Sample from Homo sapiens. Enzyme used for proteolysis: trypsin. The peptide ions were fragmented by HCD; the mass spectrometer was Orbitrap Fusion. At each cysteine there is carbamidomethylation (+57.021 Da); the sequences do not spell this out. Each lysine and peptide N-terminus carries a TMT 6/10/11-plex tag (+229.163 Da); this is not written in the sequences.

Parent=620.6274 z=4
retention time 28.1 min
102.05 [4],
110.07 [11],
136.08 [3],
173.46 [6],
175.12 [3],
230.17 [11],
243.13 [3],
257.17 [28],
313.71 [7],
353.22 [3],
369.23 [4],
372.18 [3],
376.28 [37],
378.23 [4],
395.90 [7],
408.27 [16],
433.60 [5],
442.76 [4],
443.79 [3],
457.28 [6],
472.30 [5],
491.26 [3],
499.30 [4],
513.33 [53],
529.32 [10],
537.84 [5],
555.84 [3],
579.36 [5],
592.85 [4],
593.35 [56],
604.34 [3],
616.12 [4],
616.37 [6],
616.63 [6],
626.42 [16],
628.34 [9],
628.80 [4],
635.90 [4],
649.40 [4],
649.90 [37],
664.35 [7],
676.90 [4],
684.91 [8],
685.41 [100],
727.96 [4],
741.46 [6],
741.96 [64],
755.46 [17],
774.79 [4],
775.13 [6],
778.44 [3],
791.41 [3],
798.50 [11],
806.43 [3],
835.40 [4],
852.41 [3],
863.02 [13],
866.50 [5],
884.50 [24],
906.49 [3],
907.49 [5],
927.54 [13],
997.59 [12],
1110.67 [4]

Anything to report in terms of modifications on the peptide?
No, nothing to report.

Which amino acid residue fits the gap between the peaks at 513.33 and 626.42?
Peak-to-peak difference 113.09; matches leucine or isoleucine (L/I), residue mass 113.08.

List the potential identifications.
1. KLDAGNQLALIEELHK: very high

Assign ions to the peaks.
102.05 [immonium E]; 110.07 [immonium H]; 230.17 [cleaved tag]; 243.13 [int(IE)]; 257.17 [y2^2]; 313.71 [y3^2]; 369.23 [y4-H2O^2]; 372.18 [int(IEE)]; 376.28 [y1]; 378.23 [y4^2]; 408.27 [b3^2]; 442.76 [y5^2]; 443.79 [b4^2]; 472.30 [b5^2]; 499.30 [y6^2]; 513.33 [y2]; 529.32 [b6^2]; 555.84 [y7^2]; 593.35 [b7^2]; 616.12 [prec-H2O^4]; 616.37 [prec-NH3^4]; 616.63 [prec-NH3^4 isotope]; 626.42 [y3]; 649.90 [b8^2]; 676.90 [b9-NH3^2]; 685.41 [b9^2]; 741.96 [b10^2]; 755.46 [y4]; 798.50 [b11^2]; 863.02 [b12^2]; 866.50 [y5-H2O]; 884.50 [y5]; 927.54 [b13^2]; 997.59 [y6]; 1110.67 [y7]

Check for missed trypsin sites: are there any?
The missed-cleavage count is 1, with no cut after K1.

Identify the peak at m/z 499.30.
At m/z 499.30 the ion is y6^2, which denotes the last 6 residues (IEELHK), charge 2+.